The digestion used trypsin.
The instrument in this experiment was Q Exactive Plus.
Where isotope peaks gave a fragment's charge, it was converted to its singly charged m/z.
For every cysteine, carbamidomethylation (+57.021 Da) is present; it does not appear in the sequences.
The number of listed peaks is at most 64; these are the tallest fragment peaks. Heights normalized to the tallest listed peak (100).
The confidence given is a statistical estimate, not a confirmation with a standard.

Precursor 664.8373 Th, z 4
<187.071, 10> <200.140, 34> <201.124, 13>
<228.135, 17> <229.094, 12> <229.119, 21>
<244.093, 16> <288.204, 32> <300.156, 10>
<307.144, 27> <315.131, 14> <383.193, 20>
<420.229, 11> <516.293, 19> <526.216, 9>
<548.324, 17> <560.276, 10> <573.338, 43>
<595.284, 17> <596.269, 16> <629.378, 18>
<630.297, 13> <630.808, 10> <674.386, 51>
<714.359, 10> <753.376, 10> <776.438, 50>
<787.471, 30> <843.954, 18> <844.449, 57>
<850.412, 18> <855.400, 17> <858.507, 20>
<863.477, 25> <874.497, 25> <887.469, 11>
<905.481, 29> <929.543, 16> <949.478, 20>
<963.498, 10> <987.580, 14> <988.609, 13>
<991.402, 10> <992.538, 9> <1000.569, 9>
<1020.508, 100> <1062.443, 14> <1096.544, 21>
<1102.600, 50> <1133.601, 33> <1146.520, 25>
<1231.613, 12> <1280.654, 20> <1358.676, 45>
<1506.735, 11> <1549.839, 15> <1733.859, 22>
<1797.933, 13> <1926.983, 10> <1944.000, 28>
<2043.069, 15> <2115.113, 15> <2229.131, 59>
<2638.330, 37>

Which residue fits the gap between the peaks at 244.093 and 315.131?
Observed 71.038, residue mass 71.037, matched to alanine (A).

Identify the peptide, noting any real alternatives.
QDAIDAVEQHGIVFIDEIDKICK
Est. probability: 99%
Next best: nothing close

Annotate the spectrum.
m/z 187.071: internal DA
m/z 201.124: internal ID-CO
m/z 229.119: internal ID
m/z 244.093: b2
m/z 300.156: internal DAI
m/z 307.144: y2
m/z 315.131: b3
m/z 420.229: y3
m/z 526.216: b5-NH3
m/z 548.324: y4
m/z 596.269: b6-H2O
m/z 753.376: b14-H2O++
m/z 776.438: y6
m/z 843.954: y14++
m/z 887.469: y7-H2O
m/z 905.481: y7
m/z 963.498: y16-H2O++
m/z 1020.508: y8
m/z 1133.601: y9
m/z 1146.520: b11-H2O
m/z 1280.654: y10
m/z 1358.676: b13-H2O
m/z 1506.735: b14-NH3
m/z 1549.839: y13
m/z 1733.859: b16-H2O
m/z 1797.933: y15-NH3
m/z 1926.983: y16-NH3
m/z 1944.000: y16
m/z 2043.069: y17
m/z 2229.131: y19